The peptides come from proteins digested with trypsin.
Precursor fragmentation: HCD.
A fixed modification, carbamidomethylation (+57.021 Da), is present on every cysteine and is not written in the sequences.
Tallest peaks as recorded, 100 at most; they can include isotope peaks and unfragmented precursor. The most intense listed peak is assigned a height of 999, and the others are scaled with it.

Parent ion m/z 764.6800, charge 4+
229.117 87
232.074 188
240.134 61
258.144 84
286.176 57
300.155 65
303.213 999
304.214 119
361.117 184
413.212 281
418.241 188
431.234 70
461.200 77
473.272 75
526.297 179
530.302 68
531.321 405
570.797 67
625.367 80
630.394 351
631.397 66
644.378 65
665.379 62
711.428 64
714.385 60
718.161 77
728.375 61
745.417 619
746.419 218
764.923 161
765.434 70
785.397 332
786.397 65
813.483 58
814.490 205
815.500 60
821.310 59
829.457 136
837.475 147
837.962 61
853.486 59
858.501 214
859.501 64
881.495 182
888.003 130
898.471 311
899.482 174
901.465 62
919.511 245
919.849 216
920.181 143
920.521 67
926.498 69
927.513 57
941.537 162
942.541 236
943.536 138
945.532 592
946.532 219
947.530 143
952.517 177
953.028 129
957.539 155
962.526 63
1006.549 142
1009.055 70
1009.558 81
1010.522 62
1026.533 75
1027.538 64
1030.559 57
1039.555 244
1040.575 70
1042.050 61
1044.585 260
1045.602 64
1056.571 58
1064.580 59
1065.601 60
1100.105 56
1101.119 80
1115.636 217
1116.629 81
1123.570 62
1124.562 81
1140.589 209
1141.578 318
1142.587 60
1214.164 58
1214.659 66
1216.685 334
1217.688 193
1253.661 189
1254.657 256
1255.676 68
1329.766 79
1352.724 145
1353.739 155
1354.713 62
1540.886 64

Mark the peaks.
229.117 is int(DL) | 240.134 is int(EK-H2O) | 258.144 is int(EK) | 286.176 is int(ITA) | 300.155 is b3 | 303.213 is y2 | 304.214 is y2+i | 418.241 is y3 | 473.272 is y8(2+) | 531.321 is y4 | 630.394 is y5 | 631.397 is y5+i | 665.379 is y12(2+) | 718.161 is y27(4+) | 745.417 is y6 | 746.419 is y6+i | 837.475 is y15(2+) | 858.501 is y7 | 859.501 is y7+i | 888.003 is y16(2+) | 919.511 is y26(3+) | 919.849 is y26(3+)+i | 920.181 is y26(3+)+2i | 920.521 is y26(3+)+3i | 926.498 is b10 | 945.532 is y8 | 946.532 is y8+i | 947.530 is y8+2i | 952.517 is y17(2+) | 962.526 is b19-NH3(2+) | 1006.549 is b20(2+) | 1009.055 is y18(2+) | 1009.558 is y18(2+)+i | 1039.555 is b11 | 1044.585 is y9 | 1065.601 is y19(2+) | 1101.119 is y20(2+) | 1115.636 is y10 | 1216.685 is y11 | 1217.688 is y11+i | 1254.657 is b25-NH3(2+) | 1329.766 is y12

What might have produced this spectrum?
ADLDGVGVKALLETSEKITAVSLDVLDKR - 99%